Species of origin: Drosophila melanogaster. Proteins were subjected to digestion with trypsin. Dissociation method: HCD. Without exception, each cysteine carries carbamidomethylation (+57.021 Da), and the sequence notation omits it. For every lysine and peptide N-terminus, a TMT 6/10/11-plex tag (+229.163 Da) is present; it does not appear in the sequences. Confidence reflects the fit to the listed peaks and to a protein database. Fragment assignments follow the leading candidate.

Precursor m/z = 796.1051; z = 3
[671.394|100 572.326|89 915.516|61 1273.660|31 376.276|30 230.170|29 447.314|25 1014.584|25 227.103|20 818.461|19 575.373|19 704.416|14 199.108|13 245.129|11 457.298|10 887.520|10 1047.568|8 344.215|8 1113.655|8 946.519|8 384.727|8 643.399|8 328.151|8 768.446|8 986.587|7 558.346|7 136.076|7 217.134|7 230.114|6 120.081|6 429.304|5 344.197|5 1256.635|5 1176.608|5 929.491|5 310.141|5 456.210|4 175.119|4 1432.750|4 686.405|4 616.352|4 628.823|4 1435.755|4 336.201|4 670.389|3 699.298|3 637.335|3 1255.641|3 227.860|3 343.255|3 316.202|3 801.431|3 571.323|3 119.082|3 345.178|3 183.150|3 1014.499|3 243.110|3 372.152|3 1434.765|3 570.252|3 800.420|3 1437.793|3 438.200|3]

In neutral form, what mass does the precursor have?
M = (m/z − 1.00728) × 3 = 2385.293 Da.

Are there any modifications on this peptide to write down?
No, none.

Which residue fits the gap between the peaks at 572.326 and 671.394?
Difference 99.068, in line with valine (V) (residue mass 99.068).

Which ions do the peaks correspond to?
{"376.276": "y1", "447.314": "y2", "575.373": "y3", "704.416": "y4", "818.461": "y5", "946.519": "y6", "1047.568": "y7", "1176.608": "y8", "1273.660": "y9", "637.335": "y9^2+", "344.215": "b1", "457.298": "b2", "572.326": "b3", "671.394": "b4", "768.446": "b5", "915.516": "b6", "1014.584": "b7", "1113.655": "b8", "558.346": "y3-NH3", "686.405": "y4-H2O", "344.197": "y4-NH3^2+", "801.431": "y5-NH3", "929.491": "y6-NH3", "1255.641": "y9-H2O", "1256.635": "y9-NH3", "628.823": "y9-NH3^2+", "429.304": "a2", "643.399": "a4", "887.520": "a6", "986.587": "a7", "199.108": "PE-CO internal", "217.134": "PF-CO internal", "227.103": "PE internal", "230.114": "TQ internal", "243.110": "QN internal", "245.129": "PF internal", "310.141": "PET-H2O internal", "328.151": "PET internal", "372.152": "QNE internal", "456.210": "PETQ internal", "570.252": "PETQN internal", "699.298": "PETQNE internal", "120.081": "F immonium", "230.170": "whole tag"}

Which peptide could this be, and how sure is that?
NIDVPFVVPETQNEQAK [very high]

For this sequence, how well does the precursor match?
The calculated m/z equals 796.1055; accordingly, the error equals -0.5 ppm.